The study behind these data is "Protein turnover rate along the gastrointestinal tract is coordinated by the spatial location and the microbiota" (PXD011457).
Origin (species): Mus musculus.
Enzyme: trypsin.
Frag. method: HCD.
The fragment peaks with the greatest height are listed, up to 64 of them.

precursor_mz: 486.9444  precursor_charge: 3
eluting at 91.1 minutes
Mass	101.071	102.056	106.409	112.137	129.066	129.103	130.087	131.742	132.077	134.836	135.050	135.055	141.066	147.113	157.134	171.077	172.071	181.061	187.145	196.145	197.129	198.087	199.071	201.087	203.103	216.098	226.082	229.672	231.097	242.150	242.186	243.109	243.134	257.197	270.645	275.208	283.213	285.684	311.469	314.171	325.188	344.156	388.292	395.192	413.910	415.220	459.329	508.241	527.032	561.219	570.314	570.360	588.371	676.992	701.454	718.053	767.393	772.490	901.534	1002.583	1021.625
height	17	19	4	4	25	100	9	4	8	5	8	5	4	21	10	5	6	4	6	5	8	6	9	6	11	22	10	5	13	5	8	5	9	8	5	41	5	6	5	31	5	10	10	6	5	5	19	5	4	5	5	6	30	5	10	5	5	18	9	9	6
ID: TNQLTEALEAIKK (0.99)
Elemental formula: C63H111N17O22; Share of listed intensity explained: 62%; Organism: Mus musculus; Precursor neutral mass: 1457.811 Da; Order not shown by the fragments: T1-N2
What each peak is: y1-H2O (129.10), y2 (275.21), int EAL (314.17), y5 (588.37), b2 (216.10), y1 (147.11), immonium E (102.06), y4 (459.33), y7 (772.49), immonium Q (101.07), y6 (701.45), y3 (388.29), b3 (344.16), y1-NH3 (130.09), y8 (901.53), b2-NH3 (199.07), y9 (1002.58), y2-H2O (257.20), y5-H2O (570.36), y5-H2O++ (285.68), b2-H2O (198.09), int LTEA (415.22)